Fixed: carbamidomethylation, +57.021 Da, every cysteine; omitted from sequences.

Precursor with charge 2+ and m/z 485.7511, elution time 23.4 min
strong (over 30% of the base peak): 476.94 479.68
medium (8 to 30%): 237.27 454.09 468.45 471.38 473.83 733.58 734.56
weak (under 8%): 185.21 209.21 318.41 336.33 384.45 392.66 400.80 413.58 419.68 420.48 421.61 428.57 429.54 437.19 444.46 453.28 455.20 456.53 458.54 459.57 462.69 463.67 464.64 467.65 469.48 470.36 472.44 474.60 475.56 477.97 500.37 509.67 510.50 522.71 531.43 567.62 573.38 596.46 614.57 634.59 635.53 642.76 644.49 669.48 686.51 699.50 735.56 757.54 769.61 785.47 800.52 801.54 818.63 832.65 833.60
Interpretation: GLTDLSACK[Label:13C(6)]
Certainty: highly likely, 95%
Mods: a heavy SILAC label on K9 | Molecular formula: C33[13C]6H69N11O15S | Monoisotopic mass: 969.4897 Da | Precursor error: -2.1 ppm | Share of listed intensity explained: 34% | Backbone bonds with an ion: 1 of 8 | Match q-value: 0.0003 | Source protein: Nucleolar protein 56 (NOP56, O00567) | Protein positions: 135-143 | Organism: Homo sapiens | Precursor neutral mass: 969.488 Da | Order not fixed by the main ion series: G1-L5, S6-K9
Assigned peaks: y4-18 453.28; y4-17 454.09; y4-17 isotope 455.20; y4 471.38; y4 isotope 472.44; precursor-18^2 476.94; b5 500.37

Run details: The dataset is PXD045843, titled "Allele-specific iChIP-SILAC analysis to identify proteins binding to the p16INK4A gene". Sample species: Homo sapiens. Insertional ChIP (iChIP) was used to identify proteins binding to the p16INK4A gene in the human colon cancer cell line HCT116. A LexA-binding element was knocked into the p16INK4A promoter, a 3xFLAG-tagged LexA DNA-binding domain was expressed, and heavy and light SILAC-labelled cells were mixed, immunoprecipitated with anti-FLAG and analysed by LC-MS/MS. Cleaved with trypsin. Spectra were acquired by CID fragmentation; the instrument was LTQ Orbitrap Velos. The fragment scans are low resolution (about ±0.5 m/z).